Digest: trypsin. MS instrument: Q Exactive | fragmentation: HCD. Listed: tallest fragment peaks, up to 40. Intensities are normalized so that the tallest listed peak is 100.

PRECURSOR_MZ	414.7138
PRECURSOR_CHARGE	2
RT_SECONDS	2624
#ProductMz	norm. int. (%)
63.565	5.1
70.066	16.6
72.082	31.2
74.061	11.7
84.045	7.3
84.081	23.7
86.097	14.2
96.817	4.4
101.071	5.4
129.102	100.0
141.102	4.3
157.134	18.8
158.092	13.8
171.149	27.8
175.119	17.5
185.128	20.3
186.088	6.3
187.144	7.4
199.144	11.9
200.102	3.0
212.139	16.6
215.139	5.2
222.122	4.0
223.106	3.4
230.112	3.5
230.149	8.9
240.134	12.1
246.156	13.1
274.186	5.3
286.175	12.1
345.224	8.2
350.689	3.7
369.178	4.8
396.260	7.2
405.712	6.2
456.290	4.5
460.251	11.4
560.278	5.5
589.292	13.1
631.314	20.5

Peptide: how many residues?
7 residues.

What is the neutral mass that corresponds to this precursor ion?
827.413 Da [(m/z − 1.00728) × 2].

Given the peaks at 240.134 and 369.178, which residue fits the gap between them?
The gap equals 129.044 and corresponds to glutamate (E), which has a residue mass of 129.043.

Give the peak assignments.
175.119 = y1; 274.186 = y2; 345.224 = y3; 460.251 = y4; 589.292 = y5; 240.134 = b2; 369.178 = b3; 158.092 = y1-NH3; 350.689 = y6-NH3++; 222.122 = b2-H2O; 223.106 = b2-NH3; 84.045 = a1; 212.139 = a2; 405.712 = precursor-H2O++; 72.082 = immonium V; 84.081 = immonium K-NH3; 101.071 = immonium Q

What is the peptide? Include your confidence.
[-17.0265]-QKEDAVR 99%

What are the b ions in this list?
b2 and b3.

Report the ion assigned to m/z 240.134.
Ion b2 is the peak at m/z 240.134: the first 2 residues (QK), charge 1+.

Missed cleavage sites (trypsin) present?
1, located after K2.

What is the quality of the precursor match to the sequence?
Theoretical m/z = 414.7141, thus error = -0.8 ppm.